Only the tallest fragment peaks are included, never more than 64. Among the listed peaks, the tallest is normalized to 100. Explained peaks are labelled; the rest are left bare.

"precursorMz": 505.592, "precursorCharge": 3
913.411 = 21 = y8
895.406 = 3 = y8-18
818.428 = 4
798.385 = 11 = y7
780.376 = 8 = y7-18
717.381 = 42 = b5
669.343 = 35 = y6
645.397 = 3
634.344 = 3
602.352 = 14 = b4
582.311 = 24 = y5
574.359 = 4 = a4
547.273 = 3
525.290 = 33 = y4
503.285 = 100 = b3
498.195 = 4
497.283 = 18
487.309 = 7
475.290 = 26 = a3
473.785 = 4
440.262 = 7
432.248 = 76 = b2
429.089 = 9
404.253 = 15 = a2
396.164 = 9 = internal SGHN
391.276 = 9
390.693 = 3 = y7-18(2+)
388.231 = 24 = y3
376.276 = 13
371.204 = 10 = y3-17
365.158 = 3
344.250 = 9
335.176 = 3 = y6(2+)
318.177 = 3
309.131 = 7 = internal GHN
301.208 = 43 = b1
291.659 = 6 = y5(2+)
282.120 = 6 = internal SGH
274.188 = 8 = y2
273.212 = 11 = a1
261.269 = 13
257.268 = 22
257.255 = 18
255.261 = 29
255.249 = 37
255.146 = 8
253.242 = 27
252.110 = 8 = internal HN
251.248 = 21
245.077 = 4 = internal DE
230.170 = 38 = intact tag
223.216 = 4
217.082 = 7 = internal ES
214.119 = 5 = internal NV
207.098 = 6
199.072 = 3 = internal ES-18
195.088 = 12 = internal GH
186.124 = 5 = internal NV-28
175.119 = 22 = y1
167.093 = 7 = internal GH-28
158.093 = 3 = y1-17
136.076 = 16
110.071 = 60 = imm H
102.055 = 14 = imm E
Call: [+229.1629]-AMAVDESGHNVR (confident, 99%)
Modifications: a TMT 6/10/11-plex tag on the N-terminus; Monoisotopic mass: 1513.7510 Da; Bonds covered: 11 of 11; Protein's organism: Cyprinodon variegatus; Precursor neutral mass: 1513.754 Da; Residues the ladder does not order: none

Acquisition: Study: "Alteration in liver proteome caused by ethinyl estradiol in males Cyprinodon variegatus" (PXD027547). This sample is of Cyprinodon variegatus origin. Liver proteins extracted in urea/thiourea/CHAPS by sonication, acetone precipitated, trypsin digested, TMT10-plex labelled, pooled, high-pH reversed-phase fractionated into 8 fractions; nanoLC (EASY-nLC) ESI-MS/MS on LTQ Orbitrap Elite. For digestion, trypsin was used. Mass spectrometer used: LTQ Orbitrap Elite.